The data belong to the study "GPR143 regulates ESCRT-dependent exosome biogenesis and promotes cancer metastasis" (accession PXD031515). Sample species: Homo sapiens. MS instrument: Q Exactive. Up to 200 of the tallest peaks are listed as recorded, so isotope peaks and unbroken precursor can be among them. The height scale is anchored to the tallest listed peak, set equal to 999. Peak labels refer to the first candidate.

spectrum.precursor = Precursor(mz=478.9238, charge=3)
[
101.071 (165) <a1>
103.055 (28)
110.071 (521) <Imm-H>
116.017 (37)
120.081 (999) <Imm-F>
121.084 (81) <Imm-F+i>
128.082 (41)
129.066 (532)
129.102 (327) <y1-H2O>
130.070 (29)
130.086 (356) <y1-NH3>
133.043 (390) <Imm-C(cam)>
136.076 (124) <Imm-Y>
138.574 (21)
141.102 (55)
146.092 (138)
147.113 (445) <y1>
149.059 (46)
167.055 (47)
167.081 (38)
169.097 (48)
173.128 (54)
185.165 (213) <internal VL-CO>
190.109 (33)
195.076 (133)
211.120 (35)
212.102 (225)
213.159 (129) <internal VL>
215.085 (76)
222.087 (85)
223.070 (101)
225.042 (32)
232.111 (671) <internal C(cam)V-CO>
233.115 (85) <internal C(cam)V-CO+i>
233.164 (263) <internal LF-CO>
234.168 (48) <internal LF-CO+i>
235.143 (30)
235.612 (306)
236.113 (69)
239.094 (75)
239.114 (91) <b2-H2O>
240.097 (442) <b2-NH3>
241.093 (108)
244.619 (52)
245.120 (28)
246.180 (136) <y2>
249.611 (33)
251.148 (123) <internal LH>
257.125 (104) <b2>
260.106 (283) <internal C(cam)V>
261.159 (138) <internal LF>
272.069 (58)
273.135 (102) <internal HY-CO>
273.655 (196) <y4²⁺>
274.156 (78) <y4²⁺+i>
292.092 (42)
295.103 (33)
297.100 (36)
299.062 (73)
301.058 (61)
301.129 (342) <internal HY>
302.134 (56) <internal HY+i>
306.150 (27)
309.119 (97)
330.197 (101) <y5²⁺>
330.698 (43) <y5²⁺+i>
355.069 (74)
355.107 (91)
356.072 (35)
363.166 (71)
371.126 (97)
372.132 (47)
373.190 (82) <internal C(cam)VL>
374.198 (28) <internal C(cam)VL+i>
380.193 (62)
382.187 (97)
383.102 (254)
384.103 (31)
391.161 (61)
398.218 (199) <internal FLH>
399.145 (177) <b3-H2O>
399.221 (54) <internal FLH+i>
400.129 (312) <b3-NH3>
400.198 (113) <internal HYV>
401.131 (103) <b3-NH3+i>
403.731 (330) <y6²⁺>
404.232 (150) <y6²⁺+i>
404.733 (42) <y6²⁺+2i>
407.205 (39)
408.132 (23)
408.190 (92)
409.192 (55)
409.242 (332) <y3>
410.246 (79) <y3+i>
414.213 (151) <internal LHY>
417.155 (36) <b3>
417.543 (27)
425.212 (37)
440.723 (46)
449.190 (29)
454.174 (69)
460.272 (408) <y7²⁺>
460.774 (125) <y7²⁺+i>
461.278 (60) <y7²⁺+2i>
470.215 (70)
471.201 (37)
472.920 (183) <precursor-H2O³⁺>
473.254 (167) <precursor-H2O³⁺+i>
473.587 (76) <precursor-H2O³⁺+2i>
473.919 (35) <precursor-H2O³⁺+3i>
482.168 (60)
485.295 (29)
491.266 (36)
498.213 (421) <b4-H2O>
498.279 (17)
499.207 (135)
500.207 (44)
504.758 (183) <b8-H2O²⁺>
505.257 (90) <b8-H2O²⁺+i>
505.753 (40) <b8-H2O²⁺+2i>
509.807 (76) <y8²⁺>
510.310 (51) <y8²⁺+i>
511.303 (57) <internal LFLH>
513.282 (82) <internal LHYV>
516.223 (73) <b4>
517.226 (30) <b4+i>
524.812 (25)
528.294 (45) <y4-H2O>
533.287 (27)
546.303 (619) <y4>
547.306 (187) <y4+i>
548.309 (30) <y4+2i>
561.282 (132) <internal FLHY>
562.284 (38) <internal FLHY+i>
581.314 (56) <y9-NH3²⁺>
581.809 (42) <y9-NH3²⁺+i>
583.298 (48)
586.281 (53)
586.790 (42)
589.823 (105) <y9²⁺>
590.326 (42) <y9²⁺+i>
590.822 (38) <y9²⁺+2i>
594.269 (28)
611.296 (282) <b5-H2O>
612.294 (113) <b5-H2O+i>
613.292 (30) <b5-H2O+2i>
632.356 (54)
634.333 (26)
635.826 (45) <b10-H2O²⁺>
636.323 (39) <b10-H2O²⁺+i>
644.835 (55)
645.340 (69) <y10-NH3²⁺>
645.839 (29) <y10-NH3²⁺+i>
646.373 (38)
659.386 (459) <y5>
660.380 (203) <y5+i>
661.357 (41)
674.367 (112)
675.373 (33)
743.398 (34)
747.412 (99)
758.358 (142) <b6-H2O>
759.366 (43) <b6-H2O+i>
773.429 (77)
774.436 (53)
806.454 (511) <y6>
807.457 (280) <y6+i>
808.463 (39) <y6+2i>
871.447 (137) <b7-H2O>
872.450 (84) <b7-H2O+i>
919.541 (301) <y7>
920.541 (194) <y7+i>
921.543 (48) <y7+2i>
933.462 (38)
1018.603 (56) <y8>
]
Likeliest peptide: QQC(cam)VLFLHYVK, 99%
Modified residues: carbamidomethylation on C3; Molecular formula: C67H103N17O16S; Calculated monoisotopic mass: 1433.7489 Da; Precursor mass error: +0.4 ppm; Share of listed intensity explained: 74%; Backbone bonds with an ion: 9 of 10; Protein's organism: Homo sapiens; Neutral mass: 1433.750 Da